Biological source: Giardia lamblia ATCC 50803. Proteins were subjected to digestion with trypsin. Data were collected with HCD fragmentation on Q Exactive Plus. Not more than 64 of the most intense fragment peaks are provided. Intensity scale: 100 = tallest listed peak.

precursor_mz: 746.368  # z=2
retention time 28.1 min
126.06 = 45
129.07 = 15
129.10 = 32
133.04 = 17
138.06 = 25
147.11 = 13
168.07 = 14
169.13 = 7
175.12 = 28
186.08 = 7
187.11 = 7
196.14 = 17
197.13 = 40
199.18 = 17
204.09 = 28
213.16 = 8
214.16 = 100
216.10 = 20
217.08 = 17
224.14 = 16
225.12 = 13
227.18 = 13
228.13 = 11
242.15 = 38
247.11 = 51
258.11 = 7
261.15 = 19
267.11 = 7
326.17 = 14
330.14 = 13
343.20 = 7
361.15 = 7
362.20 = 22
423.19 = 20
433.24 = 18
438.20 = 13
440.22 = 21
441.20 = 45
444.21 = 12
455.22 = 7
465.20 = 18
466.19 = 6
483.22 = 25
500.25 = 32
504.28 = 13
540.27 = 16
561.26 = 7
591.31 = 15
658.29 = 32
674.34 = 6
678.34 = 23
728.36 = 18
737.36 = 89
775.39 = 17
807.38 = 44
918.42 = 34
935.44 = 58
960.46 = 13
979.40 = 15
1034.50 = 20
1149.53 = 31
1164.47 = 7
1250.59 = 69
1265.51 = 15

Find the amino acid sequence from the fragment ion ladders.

Precursor (2+) at m/z 746.368: neutral mass 1490.721 Da.

From the C-terminus, the y series, with water plus one proton (19.018) as its origin:
y1 147.11: +128.09 = K
y2 261.15: +114.04 = N
y3 362.20: +101.05 = T
y4 433.24: +71.04 = A
y5 504.28: +71.04 = A
y6 591.31: +87.03 = S
y7 678.34: +87.03 = S
y8 807.38: +129.04 = E
y9 935.44: +128.06 = Q
y10 1034.50: +99.06 = V
y11 1149.53: +115.03 = D
y12 1250.59: +101.06 = T
Mass difference, last y ion to MH+: 241.14 = possibly L/I + Q

Stepping through the b ions from the N-terminus, beginning from a proton (1.007):
b2 242.15: +241.14 = possibly L/I + Q
b3 343.20: +101.05 = T

The steps fix {241.14}TDVQESSAATNK, where a mass stands for residues that they leave open.

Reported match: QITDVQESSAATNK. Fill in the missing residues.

QI weighs 241.143, for the gap of 241.14.
Its calculated mass is 1490.721 Da, and the precursor gives 1490.721.

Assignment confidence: confident
Interpreted peaks:
ion	m/z
y1	147.11
y2	261.15
y3	362.20
y4	433.24
y5	504.28
y6	591.31
y7	678.34
y8	807.38
y9	935.44
y10	1034.50
y11	1149.53
y12	1250.59
b2	242.15
b3	343.20
y1-H2O	129.10
y9-NH3	918.42
b2-H2O	224.14
b2-NH3	225.12
b3-NH3	326.17
b4-H2O	440.22
b4-NH3	441.20
b5-NH3	540.27
a2	214.16
precursor-H2O^2	737.36
internal TN	216.10
internal TD	217.08
internal VQ	228.13
internal QE	258.11
internal TDVQ	444.21